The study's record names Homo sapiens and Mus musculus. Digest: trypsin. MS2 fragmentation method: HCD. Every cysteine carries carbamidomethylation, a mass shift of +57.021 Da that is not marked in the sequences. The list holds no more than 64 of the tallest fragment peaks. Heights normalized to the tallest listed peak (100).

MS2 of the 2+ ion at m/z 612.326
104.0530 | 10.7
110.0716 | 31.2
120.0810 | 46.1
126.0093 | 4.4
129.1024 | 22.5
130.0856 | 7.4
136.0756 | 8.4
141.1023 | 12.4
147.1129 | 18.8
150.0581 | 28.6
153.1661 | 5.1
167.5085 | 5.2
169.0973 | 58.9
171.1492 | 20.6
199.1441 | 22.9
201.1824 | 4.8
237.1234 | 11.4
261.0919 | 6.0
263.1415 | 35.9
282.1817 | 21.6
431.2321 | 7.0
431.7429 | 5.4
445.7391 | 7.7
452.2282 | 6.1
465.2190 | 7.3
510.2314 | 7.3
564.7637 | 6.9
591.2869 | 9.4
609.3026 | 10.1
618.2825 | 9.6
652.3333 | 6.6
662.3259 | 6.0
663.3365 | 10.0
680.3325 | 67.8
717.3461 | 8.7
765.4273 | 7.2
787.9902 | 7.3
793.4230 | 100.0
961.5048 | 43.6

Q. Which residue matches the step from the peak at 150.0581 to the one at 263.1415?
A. A difference of 113.0834 is observed; it matches leucine or isoleucine (L/I), residue mass 113.0841.

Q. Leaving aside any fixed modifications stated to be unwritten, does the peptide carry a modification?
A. No.

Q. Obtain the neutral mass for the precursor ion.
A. First m/z − 1.00728, then × 2: 1222.637 Da.

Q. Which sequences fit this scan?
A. VEHGSVALPAIM
Certainty: confident, 99%

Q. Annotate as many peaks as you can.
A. y1 (150.0581), y2 (263.1415), y4 (431.2321), b5 (510.2314), b6 (609.3026), b7 (680.3325), b8 (793.4230), b9(2+) (445.7391), b10 (961.5048), b6-H2O (591.2869), b7-H2O (662.3259), a8 (765.4273), int PA-CO (141.1023), int PA (169.0973), int ALP (282.1817), immonium M (104.0530), immonium H (110.0716)

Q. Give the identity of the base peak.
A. m/z 793.4230: b8, the first 8 residues (VEHGSVAL), charge 1+.